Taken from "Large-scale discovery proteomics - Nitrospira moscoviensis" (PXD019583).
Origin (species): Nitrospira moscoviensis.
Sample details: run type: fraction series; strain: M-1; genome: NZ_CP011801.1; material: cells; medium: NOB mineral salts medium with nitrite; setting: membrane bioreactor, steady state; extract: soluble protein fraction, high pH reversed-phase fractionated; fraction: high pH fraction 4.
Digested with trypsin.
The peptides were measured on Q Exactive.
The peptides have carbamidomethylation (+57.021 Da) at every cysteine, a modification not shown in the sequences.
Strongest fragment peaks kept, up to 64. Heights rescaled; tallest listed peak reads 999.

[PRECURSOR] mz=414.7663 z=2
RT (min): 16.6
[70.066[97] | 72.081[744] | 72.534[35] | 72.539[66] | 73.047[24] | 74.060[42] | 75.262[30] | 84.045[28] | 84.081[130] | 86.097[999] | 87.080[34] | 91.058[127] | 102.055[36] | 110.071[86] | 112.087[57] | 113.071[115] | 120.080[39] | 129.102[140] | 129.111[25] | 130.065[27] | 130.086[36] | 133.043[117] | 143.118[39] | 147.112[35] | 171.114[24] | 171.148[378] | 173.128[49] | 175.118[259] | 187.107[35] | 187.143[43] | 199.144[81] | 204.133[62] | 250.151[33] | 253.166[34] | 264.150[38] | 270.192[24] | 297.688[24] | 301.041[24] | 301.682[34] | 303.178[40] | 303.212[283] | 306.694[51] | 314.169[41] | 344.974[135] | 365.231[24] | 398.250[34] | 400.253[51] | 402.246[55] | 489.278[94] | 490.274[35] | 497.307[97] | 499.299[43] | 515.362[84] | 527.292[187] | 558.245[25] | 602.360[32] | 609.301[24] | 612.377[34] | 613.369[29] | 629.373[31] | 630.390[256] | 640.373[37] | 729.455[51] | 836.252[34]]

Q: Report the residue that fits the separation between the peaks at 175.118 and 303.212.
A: Peak-to-peak difference 128.094; matches lysine (K), residue mass 128.095.

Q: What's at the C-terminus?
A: It is arginine (R).

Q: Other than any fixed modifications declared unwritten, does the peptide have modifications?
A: Modifications to report: none.

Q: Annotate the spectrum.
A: 175.118: y1 +R; 303.212: y2 +K; 515.362: y4 +VL; 630.390: y5 +D; 729.455: y6 +V; 365.231: y6^2; 199.144: b2 +VV; 314.169: b3 +D; 612.377: y5-H2O; 613.369: y5-NH3; 306.694: y5-H2O^2; 171.148: a2; 72.081: immonium V; 84.081: immonium K-NH3; 86.097: immonium L/I; 112.087: immonium R-NH3; 129.111: immonium R

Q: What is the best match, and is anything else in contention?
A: VVDVLKR
Probability: 0.98
Other contenders: none in contention
Another precursor seems to contribute: LRQELLADKR, charge 3, m/z 414.58; its peaks: 270.192: b2; 398.250: b3; 489.278: y4; 527.292: b4; 602.360: y5; 640.373: b5